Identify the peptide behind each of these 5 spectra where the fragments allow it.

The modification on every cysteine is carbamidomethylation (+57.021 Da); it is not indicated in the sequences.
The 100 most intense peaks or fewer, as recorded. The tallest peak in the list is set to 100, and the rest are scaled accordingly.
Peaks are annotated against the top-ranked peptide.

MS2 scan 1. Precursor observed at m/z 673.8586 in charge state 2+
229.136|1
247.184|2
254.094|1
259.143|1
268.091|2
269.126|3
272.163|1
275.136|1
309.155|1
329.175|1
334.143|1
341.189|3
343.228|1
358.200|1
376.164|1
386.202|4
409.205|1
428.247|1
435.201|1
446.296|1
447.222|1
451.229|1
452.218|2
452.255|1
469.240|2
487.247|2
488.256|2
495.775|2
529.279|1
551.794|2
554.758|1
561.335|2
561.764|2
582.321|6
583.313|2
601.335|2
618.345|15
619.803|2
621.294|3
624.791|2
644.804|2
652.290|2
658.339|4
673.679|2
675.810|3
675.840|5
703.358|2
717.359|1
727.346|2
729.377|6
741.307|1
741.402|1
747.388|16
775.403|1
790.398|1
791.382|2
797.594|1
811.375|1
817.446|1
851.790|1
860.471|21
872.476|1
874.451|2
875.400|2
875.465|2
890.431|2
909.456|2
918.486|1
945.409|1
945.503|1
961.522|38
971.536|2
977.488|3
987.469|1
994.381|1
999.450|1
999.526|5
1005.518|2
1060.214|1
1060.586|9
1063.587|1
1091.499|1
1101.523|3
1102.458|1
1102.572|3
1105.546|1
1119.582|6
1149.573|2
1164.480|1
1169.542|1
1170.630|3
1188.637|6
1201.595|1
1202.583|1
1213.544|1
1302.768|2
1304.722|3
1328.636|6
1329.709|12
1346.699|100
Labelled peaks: 446.296 [y(3) +K(+72.02)VK] | 618.345 [y(5) +GD] | 747.388 [y(6) +E] | 860.471 [y(7) +L] | 961.522 [y(8) +T] | 1060.586 [y(9) +V] | 1188.637 [y(10) +Q] | 386.202 [b(4)] | 487.247 [b(5) +T] | 729.377 [b(7) +LE] | 1170.630 [y(10)-H2O] | 269.126 [b(3)-H2O] | 469.240 [b(5)-H2O] | 582.321 [b(6)-H2O] | 583.313 [b(6)-NH3]
Candidate: ASQVTLEGDK(+72.02)VK (0.80); alternatively ASQVTLEGDKVK(+72.02) (0.10)
The site of the modification is ambiguous.

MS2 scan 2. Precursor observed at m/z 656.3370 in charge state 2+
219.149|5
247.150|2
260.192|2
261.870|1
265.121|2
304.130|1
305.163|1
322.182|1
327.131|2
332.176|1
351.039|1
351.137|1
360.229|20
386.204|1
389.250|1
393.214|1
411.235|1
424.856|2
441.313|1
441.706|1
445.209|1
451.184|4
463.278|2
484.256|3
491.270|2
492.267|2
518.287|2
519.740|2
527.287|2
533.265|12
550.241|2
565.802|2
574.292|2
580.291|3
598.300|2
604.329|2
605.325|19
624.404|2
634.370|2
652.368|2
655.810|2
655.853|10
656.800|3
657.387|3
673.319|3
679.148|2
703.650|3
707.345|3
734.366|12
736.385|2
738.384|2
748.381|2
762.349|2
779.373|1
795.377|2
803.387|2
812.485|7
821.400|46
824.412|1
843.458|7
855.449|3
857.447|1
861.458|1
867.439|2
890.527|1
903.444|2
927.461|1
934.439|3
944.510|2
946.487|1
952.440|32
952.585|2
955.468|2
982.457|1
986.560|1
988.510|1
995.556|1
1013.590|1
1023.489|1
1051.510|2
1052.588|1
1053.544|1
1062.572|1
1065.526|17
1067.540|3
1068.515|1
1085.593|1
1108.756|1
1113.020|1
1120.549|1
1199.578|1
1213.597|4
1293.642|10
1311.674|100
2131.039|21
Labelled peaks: 389.250 [y(2) +K(+86.04)R] | 518.287 [y(3) +E] | 605.325 [y(4) +S] | 734.366 [y(5) +E] | 821.400 [y(6) +S] | 952.440 [y(7) +M] | 1065.526 [y(8) +L] | 533.265 [y(8)++] | 360.229 [b(3) +VFL] | 491.270 [b(4) +M] | 707.345 [b(6) +SE] | 803.387 [y(6)-H2O] | 934.439 [y(7)-H2O] | 219.149 [a(2)]
Candidate: VFLMSESEK(+86.04)R (0.90)

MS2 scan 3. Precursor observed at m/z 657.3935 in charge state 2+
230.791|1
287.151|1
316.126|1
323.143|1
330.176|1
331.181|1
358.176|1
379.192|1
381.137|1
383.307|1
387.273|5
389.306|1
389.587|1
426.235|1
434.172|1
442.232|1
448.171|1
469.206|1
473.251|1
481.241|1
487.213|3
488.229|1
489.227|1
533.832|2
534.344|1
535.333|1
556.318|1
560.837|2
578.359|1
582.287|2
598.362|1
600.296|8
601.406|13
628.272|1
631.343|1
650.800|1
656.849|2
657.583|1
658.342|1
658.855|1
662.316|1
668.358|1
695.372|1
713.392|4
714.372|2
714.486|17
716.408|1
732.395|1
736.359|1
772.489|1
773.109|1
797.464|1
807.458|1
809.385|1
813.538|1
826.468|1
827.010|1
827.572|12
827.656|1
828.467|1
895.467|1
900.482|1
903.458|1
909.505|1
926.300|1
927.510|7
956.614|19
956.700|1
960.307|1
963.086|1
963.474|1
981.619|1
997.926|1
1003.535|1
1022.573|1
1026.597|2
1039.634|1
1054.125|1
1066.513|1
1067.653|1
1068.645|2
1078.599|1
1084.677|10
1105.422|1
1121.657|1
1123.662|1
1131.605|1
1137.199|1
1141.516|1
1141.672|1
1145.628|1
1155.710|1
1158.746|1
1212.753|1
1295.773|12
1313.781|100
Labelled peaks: 387.273 [y(3) +VLR] | 601.406 [y(4) +K(+86.04)] | 714.486 [y(5) +L] | 827.572 [y(6) +L] | 956.614 [y(7) +E] | 1084.677 [y(8) +Q] | 1155.710 [y(9) +A] | 578.359 [y(9)++] | 1212.753 [y(10) +G] | 358.176 [b(4)] | 487.213 [b(5) +E] | 600.296 [b(6) +L] | 713.392 [b(7) +L] | 927.510 [b(8) +K(+86.04)] | 1026.597 [b(9) +V] | 1067.653 [y(8)-NH3] | 533.832 [y(8)-H2O++] | 598.362 [y(10)-NH3++] | 469.206 [b(5)-H2O] | 582.287 [b(6)-H2O] | 695.372 [b(7)-H2O] | 909.505 [b(8)-H2O] | 1121.657 [b(10)-H2O] | 330.176 [a(4)] | 1313.781 [p] | 442.232 [int AQEL]
Candidate: TGAQELLK(+86.04)VLR (0.90)

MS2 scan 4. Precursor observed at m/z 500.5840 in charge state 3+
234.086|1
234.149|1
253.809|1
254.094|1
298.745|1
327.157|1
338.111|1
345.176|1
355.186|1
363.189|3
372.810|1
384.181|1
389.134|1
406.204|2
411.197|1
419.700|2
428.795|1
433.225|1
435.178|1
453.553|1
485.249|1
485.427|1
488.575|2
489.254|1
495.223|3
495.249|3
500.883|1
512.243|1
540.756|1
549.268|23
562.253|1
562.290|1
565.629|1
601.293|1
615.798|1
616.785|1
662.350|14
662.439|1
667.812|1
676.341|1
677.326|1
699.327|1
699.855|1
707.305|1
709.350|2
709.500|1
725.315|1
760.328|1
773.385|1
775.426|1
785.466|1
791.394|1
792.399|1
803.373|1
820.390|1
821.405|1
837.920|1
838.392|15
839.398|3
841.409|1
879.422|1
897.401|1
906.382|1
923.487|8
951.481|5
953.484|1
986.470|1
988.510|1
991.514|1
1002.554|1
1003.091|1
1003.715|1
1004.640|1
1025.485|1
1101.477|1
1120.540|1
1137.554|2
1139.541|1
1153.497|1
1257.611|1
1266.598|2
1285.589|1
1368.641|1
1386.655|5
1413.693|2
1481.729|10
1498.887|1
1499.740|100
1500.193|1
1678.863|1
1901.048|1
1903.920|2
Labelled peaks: 234.149 [y(2) +SK] | 363.189 [y(3) +E] | 549.268 [y(4) +W] | 662.350 [y(5) +I] | 791.394 [y(6) +E] | 1120.540 [y(8) +DK(+86.04)] | 1257.611 [y(9) +H] | 1386.655 [y(10) +E] | 495.223 [b(4)] | 709.350 [b(5) +K(+86.04)] | 838.392 [b(6) +E] | 419.700 [b(6)++] | 951.481 [b(7) +I] | 1137.554 [b(8) +W] | 1266.598 [b(9) +E] | 677.326 [b(10)++ +S] | 345.176 [y(3)-H2O] | 773.385 [y(6)-H2O] | 988.510 [y(7)-NH3] | 1368.641 [y(10)-H2O] | 820.390 [b(6)-H2O] | 923.487 [a(7)] | 1499.740 [p] | 839.398 [b(6) iso1]
Candidate: LEHDK(+86.04)EIWESK (0.90)

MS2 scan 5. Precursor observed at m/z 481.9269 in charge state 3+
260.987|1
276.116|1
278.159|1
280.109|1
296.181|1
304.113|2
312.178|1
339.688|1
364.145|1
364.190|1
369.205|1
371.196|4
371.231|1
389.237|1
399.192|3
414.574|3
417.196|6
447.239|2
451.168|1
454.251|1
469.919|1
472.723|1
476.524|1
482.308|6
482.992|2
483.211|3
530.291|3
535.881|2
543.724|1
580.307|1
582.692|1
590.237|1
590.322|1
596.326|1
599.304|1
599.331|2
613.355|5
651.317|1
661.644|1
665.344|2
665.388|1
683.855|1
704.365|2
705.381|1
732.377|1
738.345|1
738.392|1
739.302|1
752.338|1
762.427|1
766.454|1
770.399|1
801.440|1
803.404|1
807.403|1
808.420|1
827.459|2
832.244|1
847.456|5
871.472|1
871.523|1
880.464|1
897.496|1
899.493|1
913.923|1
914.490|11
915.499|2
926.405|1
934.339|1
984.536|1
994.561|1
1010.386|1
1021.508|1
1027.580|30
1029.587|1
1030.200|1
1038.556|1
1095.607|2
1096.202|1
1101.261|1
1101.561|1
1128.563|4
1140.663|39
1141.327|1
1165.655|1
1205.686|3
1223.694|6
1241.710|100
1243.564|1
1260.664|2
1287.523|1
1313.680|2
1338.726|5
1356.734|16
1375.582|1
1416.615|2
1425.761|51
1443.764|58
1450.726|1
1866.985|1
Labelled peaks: 389.237 [y(3) +ELK] | 827.459 [y(6) +K(+86.04)HS] | 914.490 [y(7) +S] | 1027.580 [y(8) +I] | 1140.663 [y(9) +L] | 1241.710 [y(10) +T] | 414.574 [y(10)+++] | 1356.734 [y(11) +D] | 304.113 [b(3) +SDT] | 417.196 [b(4) +L] | 371.231 [y(3)-H2O] | 1223.694 [y(10)-H2O] | 1338.726 [y(11)-H2O] | 399.192 [b(4)-H2O] | 599.304 [b(6)-H2O] | 276.116 [a(3)] | 1443.764 [p] | 915.499 [y(7) iso1]
Candidate: SDTLISK(+86.04)HSELK (0.90)

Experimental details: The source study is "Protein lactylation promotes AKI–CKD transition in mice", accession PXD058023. Sample: Mus musculus. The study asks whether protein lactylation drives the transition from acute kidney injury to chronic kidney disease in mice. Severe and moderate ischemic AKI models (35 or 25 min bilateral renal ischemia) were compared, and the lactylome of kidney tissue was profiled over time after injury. Protein digestion was performed with trypsin. The instrument used was timsTOF Pro. The software merged each recognised isotope cluster into one peak at charge 1.